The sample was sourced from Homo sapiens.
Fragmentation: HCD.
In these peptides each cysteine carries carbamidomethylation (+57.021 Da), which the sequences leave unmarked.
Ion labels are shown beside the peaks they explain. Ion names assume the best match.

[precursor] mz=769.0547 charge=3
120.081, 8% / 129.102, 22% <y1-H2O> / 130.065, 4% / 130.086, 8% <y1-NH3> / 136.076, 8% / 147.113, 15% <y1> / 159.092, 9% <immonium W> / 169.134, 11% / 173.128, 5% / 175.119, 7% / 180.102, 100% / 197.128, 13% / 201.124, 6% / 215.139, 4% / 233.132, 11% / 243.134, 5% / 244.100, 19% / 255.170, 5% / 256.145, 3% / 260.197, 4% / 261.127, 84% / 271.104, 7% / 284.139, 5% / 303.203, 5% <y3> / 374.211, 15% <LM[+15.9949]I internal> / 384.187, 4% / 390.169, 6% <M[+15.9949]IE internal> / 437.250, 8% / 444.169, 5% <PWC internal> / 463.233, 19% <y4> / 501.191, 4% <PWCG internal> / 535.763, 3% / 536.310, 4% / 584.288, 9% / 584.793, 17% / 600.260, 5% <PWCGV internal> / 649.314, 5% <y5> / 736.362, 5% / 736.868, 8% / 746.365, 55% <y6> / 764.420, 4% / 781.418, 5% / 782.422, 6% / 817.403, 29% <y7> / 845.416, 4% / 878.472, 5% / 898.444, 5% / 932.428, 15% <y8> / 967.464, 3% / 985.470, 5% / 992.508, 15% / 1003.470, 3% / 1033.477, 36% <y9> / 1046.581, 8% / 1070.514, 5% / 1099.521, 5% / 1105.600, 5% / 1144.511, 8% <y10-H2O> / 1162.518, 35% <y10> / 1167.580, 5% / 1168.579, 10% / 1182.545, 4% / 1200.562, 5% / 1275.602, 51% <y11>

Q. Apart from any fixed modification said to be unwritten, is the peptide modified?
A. Yes. Modification list: oxidation on M9.

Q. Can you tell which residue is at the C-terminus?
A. K = lysine.

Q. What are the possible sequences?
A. KSIPSEKLM[+15.9949]IETDAPWCGVK 99%

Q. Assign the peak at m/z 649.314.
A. At m/z 649.314: y5, corresponding to the last 5 residues (WCGVK), charge 1+.

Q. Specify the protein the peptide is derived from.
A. Deoxyribonuclease TATDN1 (TATDN1, Q6P1N9), residues 210 to 229.

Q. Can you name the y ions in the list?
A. y1, y3, y4, y5, y6, y7, y8, y9, y10 and y11.